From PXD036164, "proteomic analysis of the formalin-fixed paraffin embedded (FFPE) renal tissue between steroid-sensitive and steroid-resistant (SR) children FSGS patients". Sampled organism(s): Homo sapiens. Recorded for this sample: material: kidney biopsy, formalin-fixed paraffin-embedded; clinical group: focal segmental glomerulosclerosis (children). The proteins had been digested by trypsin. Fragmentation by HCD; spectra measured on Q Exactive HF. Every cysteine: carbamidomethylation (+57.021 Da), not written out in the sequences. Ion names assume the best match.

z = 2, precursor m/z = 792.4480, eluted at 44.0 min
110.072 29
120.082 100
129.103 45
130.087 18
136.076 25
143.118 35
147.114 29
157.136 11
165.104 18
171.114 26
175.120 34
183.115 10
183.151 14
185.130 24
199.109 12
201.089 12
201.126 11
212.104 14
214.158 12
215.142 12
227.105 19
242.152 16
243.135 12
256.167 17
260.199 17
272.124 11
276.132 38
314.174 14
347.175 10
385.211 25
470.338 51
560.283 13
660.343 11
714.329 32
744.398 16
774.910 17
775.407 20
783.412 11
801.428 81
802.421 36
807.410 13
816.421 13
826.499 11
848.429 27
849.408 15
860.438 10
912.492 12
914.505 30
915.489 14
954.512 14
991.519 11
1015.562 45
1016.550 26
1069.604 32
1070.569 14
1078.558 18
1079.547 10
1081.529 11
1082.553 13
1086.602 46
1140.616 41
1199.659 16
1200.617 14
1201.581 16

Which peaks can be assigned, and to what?
mz,ion
175.120,y1+
560.283,y4+
744.398,y6+
801.428,y7+
914.505,y8+
1015.562,y9+
1086.602,y10+
185.130,b2+
256.167,b3+
385.211,b4+
783.412,y7-H2O+
157.136,a2+
242.152,int LGA
272.124,int AAE
314.174,int AEL

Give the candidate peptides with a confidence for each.
LAAELATLGALEQQR - confident

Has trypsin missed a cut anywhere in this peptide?
No, none.

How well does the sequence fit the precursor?
Taking 792.4412 as the calculated m/z, the error equals +8.6 ppm.